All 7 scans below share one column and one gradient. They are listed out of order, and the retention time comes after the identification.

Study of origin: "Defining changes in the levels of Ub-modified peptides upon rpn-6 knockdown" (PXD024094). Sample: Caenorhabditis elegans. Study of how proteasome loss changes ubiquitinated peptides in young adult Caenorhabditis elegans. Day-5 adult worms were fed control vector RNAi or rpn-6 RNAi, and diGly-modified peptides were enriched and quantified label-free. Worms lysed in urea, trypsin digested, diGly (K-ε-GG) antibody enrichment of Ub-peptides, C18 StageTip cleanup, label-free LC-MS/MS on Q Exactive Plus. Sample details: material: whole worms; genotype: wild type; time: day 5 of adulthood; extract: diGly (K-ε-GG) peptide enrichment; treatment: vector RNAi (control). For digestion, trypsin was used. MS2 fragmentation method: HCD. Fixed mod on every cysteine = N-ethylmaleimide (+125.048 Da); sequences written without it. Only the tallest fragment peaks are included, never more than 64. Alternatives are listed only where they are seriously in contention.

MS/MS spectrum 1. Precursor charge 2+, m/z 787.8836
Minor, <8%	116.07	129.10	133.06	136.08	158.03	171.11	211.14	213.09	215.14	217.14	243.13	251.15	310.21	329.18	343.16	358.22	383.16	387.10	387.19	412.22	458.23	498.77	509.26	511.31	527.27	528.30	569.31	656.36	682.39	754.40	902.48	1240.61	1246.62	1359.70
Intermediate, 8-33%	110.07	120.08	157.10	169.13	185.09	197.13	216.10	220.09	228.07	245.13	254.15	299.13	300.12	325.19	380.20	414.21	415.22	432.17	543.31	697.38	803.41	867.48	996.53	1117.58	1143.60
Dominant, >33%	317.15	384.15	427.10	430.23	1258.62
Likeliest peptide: HK[+114.0429]FGLGLEFDPSN
Confidence in the match: very high, 99%
Interpreted peaks: y1 = 133.06, y2 = 220.09, y3 = 317.15, y4 = 432.17, b2 = 380.20, b3 = 527.27, b5 = 697.38, b6 = 754.40, b7 = 867.48, b8 = 996.53, b8^2 = 498.77, b9 = 1143.60, b10 = 1258.62, y3-H2O = 299.13, y3-NH3 = 300.12, b3-H2O = 509.26, b10-H2O = 1240.61, immonium H = 110.07, immonium F = 120.08
RT (min): 64.4

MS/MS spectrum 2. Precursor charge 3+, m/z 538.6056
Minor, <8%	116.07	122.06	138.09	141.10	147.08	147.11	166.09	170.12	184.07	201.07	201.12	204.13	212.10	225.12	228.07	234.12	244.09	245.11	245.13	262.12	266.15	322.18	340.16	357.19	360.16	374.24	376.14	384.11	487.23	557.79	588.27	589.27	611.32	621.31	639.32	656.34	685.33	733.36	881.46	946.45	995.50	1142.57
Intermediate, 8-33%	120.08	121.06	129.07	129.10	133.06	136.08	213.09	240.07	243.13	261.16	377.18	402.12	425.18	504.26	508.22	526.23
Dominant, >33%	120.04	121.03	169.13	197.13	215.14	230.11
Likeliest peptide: EIPVCTLK[+114.0429]NFPN
Confidence in the match: very high, 99%
Interpreted peaks: y1 = 133.06, y2 = 230.11, y3 = 377.18, y5 = 733.36, b2 = 243.13, y2-H2O = 212.10, y2-NH3 = 213.09, y3-NH3 = 360.16, b2-H2O = 225.12, b3-H2O = 322.18, a2 = 215.14, int(PVC) = 425.18, int(K[+114.0429]NF) = 504.26, int(PVCT) = 526.23, int(PVCTL) = 639.32, int(CTLK[+114.0429]) = 685.33, int(PVCTLK[+114.0429]) = 881.46, immonium F = 120.08
RT (min): 73.9

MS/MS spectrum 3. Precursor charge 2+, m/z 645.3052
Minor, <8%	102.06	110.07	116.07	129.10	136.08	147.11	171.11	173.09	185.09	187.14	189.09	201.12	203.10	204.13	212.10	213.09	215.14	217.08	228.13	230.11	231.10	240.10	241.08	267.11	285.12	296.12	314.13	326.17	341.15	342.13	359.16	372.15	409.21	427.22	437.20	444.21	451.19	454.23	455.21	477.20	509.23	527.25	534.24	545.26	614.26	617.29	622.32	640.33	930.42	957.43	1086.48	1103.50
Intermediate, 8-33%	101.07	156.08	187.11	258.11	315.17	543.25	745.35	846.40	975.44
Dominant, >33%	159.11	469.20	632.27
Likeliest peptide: SVQETLYPSEH
Confidence in the match: very high, 99%
Interpreted peaks: y1 = 156.08, y2 = 285.12, y3 = 372.15, y4 = 469.20, y5 = 632.27, y6 = 745.35, y7 = 846.40, y8 = 975.44, y9 = 1103.50, b2 = 187.11, b3 = 315.17, b4 = 444.21, b5 = 545.26, y2-H2O = 267.11, y4-H2O = 451.19, y5-H2O = 614.26, y8-H2O = 957.43, y9-NH3 = 1086.48, y9-H2O^2 = 543.25, b5-H2O = 527.25, b6-H2O = 640.33, a2 = 159.11, int(PS) = 185.09, int(TL-CO) = 187.14, int(SE-CO) = 189.09, int(ET-CO) = 203.10, int(ET-H2O) = 213.09, int(TL) = 215.14, int(SE) = 217.08, int(VQ) = 228.13, int(QE-CO) = 230.11, int(ET) = 231.10, int(QE-H2O) = 240.10, int(QE) = 258.11, int(PSE-H2O) = 296.12, int(PSE) = 314.13, int(QET-H2O) = 341.15, int(QET) = 359.16, int(YPSE) = 477.20, immonium Q = 101.07, immonium E = 102.06, immonium H = 110.07, immonium Y = 136.08
RT (min): 41.1

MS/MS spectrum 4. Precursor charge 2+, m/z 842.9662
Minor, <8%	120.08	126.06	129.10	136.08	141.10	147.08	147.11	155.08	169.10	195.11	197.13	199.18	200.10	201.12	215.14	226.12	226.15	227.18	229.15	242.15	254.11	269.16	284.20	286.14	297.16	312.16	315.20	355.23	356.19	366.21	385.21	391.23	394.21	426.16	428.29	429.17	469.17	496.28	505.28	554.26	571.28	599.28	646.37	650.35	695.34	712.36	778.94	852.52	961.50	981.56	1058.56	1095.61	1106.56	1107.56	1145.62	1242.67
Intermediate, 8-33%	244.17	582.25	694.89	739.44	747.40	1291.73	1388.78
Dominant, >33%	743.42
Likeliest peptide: AGAPPPVNEIPVDIAPK
Confidence in the match: very high, 99%
Interpreted peaks: y1 = 147.11, y2 = 244.17, y3 = 315.20, y4 = 428.29, y7 = 739.44, y8 = 852.52, y9 = 981.56, y10 = 1095.61, y12 = 1291.73, y12^2 = 646.37, y13 = 1388.78, y13^2 = 694.89, y14^2 = 743.42, y15^2 = 778.94, b3 = 200.10, b4 = 297.16, b5 = 394.21, y1-H2O = 129.10, y2-H2O = 226.15, a4 = 269.16, a5 = 366.21, int(AP-CO) = 141.10, int(AP) = 169.10, int(PP) = 195.11, int(PV) = 197.13, int(GAP) = 226.12, int(PVD) = 312.16, int(PPPV) = 391.23, int(PVDIA) = 496.28, int(PPPVN) = 505.28, int(PPVNEI) = 650.35
RT (min): 67.7

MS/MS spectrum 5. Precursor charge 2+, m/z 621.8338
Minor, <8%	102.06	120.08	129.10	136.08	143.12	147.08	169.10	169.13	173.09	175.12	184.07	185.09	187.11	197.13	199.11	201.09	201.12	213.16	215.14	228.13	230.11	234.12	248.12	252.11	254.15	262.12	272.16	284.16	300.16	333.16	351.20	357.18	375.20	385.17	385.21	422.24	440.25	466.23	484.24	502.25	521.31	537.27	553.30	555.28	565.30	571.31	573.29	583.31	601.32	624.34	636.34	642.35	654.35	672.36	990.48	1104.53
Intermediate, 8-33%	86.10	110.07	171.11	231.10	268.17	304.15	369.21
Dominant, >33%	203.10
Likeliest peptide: VAETTVAPVATPS
Confidence in the match: very high, 99%
Interpreted peaks: y2 = 203.10, y3 = 304.15, y6 = 571.31, y7 = 642.35, b2 = 171.11, b3 = 300.16, b5 = 502.25, b6 = 601.32, b7 = 672.36, y2-H2O = 185.09, y4-H2O = 357.18, y6-H2O = 553.30, y7-H2O = 624.34, b5-H2O = 484.24, b6-H2O = 583.31, b7-H2O = 654.35, a2 = 143.12, a3 = 272.16, int(AP) = 169.10, int(PV-CO) = 169.13, int(AT) = 173.09, int(PV) = 197.13, int(TP) = 199.11, int(AE) = 201.09, int(TV) = 201.12, int(ET) = 231.10, int(VAP) = 268.17, int(TVAP) = 369.21, immonium E = 102.06
RT (min): 46.3

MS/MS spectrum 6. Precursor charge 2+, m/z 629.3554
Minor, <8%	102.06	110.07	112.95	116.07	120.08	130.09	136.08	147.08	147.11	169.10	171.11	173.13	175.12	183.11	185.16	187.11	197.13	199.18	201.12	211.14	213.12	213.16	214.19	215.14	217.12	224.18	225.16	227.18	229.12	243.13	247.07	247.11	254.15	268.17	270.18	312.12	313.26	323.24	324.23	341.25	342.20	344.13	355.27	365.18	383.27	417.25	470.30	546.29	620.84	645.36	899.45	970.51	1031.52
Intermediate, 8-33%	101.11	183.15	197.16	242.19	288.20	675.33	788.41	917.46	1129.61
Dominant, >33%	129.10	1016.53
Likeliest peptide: KIVELEEELR
Confidence in the match: very high, 99%
Interpreted peaks: y1 = 175.12, y2 = 288.20, y3 = 417.25, y4 = 546.29, y5 = 675.33, y6 = 788.41, y7 = 917.46, y8 = 1016.53, y9 = 1129.61, b2 = 242.19, b3 = 341.25, b4 = 470.30, b8 = 970.51, y7-H2O = 899.45, b2-H2O = 224.18, b2-NH3 = 225.16, b3-H2O = 323.24, b3-NH3 = 324.23, a1 = 101.11, a2 = 214.19, a3 = 313.26, p-NH3^2 = 620.84, int(IV-CO) = 185.16, int(VE-CO) = 201.12, int(IV) = 213.16, int(EL-CO) = 215.14, int(VE) = 229.12, int(EL) = 243.13, int(IVE) = 342.20, immonium E = 102.06
RT (min): 49.1

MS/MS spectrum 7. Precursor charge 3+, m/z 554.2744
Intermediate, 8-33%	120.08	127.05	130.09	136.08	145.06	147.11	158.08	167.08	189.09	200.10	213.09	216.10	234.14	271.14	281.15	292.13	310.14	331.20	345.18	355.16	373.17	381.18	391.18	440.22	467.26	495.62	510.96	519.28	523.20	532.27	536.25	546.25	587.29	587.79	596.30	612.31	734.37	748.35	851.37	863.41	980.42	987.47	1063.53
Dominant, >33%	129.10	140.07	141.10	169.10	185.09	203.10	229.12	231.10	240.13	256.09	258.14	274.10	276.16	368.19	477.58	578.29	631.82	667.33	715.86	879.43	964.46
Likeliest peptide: ETPAAQVTESQKDEK
Confidence in the match: very high, 99%
Interpreted peaks: y1 = 147.11, y2 = 276.16, y3 = 391.18, y4 = 519.28, y6 = 734.37, y7 = 863.41, y8 = 964.46, y9 = 1063.53, y9^2 = 532.27, y10^2 = 596.30, y11^2 = 631.82, y12^2 = 667.33, y13^2 = 715.86, y13^3 = 477.58, b2 = 231.10, y1-H2O = 129.10, y1-NH3 = 130.09, y2-H2O = 258.14, y3-H2O = 373.17, y10-H2O^2 = 587.29, y10-NH3^2 = 587.79, b2-H2O = 213.09, b3-H2O = 310.14, b4-H2O = 381.18, a2 = 203.10, int(PA-CO) = 141.10, int(PA) = 169.10, int(AQ) = 200.10, int(SQ) = 216.10, int(PAA) = 240.13, int(AAQ) = 271.14, int(PAAQ) = 368.19, int(PAAQV) = 467.26
RT (min): 24.6